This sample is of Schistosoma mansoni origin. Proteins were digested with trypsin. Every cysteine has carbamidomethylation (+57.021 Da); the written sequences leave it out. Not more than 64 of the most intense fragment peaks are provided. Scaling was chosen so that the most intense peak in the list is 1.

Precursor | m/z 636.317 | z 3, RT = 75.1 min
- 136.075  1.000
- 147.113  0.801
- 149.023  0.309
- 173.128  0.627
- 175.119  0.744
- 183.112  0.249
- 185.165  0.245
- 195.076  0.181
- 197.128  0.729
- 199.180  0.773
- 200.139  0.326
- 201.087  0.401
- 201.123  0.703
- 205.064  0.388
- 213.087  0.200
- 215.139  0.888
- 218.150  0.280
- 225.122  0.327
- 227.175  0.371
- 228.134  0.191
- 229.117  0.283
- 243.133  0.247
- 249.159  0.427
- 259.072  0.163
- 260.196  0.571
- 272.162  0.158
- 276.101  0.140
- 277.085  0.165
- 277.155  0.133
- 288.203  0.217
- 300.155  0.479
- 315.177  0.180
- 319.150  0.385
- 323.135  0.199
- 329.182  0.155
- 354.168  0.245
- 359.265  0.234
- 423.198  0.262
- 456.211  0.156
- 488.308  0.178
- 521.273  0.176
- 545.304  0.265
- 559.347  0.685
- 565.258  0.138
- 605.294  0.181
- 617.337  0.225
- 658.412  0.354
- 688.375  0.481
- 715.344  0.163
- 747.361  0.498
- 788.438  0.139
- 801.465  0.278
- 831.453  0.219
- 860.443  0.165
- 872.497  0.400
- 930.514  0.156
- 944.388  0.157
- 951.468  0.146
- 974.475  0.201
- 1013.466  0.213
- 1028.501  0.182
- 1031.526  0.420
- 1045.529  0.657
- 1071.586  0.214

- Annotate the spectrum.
  - y_1 +K, 147.113
- y_2 +L, 260.196
- y_3 +V, 359.265
- y_4 +E, 488.308
- y_5 +A, 559.347
- y_6 +V, 658.412
- y_9 +DEE, 1031.526
- b_2 +EL, 243.133
- b_2-H2O, 225.122
- b_3-H2O, 354.168
- a_2, 215.139
- int(EVA), 300.155

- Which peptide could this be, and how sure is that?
  ELEM[Oxidation]QTKDEEVAEVLK
Chance of being right: 0.99
Lower-ranked matches: -

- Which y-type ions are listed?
  y1, y2, y3, y4, y5, y6 and y9.

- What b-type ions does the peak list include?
  b2.

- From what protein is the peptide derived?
  Tropomyosin-2 (P42638), residues 33 to 48; number of other genes with the same peptide: 3.

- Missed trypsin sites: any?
  1 found, after K7.